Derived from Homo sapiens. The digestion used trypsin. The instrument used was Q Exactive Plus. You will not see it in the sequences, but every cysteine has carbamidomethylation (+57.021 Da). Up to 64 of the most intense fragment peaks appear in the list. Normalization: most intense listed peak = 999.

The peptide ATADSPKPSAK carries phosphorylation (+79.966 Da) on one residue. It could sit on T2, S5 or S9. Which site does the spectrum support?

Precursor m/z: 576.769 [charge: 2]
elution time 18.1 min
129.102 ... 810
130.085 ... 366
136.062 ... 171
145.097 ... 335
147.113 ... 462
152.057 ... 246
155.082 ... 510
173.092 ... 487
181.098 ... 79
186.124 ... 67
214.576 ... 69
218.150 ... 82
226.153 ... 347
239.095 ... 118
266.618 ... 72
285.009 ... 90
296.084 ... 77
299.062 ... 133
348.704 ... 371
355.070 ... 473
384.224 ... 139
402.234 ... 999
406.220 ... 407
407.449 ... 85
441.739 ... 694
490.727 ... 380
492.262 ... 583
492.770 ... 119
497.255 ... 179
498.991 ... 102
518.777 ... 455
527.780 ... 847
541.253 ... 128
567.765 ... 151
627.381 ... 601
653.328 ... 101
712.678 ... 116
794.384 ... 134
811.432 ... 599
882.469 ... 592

ion(s): b2 at 173.092, y9^2 at 490.727 and y7 at 794.384 | fits: S5 | does not fit: T2. The evidence from y4 at 402.234 and y6 at 627.381 fits S5 and not S9. The modification is located at S5, i.e. ATADS(ph)PKPSAK.

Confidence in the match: high, 99%
Peaks accounted for: 147.113 [y1 +K] | 218.150 [y2 +A] | 402.234 [y4 +PS] | 627.381 [y6 +PK] | 794.384 [y7 +S(ph)] | 490.727 [y9^2 +AD] | 541.253 [y10^2 +T] | 173.092 [b2 +AT] | 129.102 [y1-18] | 130.085 [y1-17] | 384.224 [y4-18] | 348.704 [y7-98^2] | 811.432 [y8-98] | 406.220 [y8-98^2] | 882.469 [y9-98] | 441.739 [y9-98^2] | 492.262 [y10-98^2] | 155.082 [b2-18] | 653.328 [b7-98] | 145.097 [a2] | 527.780 [precursor-98^2] | 567.765 [precursor-18^2] | 226.153 [int(PK)]